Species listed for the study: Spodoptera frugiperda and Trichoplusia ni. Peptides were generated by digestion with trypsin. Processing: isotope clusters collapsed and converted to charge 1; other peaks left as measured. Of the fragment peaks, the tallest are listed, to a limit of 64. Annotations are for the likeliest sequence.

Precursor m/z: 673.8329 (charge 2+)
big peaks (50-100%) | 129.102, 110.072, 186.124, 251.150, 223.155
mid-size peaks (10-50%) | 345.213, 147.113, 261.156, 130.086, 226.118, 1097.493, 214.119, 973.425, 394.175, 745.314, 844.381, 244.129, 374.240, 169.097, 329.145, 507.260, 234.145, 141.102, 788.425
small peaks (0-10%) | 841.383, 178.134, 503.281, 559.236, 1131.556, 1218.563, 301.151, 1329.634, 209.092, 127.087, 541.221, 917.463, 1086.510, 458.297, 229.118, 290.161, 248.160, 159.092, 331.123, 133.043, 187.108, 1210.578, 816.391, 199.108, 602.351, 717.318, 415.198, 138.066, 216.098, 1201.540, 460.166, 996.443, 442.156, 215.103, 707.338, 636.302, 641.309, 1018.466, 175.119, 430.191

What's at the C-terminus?
Lysine, written K.

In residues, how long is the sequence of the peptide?
The peptide is 11 residues long.

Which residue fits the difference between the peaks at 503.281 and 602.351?
A difference of 99.070 is observed; it matches valine (V), residue mass 99.068.

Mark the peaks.
y1 +K (147.113), y2 +N (261.156), y3 +L (374.240), y4 +E (503.281), y5 +V (602.351), y6 +W (788.425), y10 (1218.563), b2 +KG (186.124), b3 +D (301.151), b4 +E (430.191), b5 +E (559.236), b6 +W (745.314), b7 +V (844.381), b8 +E (973.425), b9 +L (1086.510), y1-H2O (129.102), y1-NH3 (130.086), y2-NH3 (244.129), y10-NH3 (1201.540), b2-NH3 (169.097), b5-H2O (541.221), a6 (717.318), a7 (816.391), internal EWV (415.198), imm. W (159.092)

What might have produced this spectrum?
KGDEEWVELNK, near certain

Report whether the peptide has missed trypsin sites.
1; cleavage was missed after K1.

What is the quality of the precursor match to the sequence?
Calculated m/z 673.8330 implies an error of -0.1 ppm.

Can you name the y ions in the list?
y1, y2, y3, y4, y5, y6 and y10.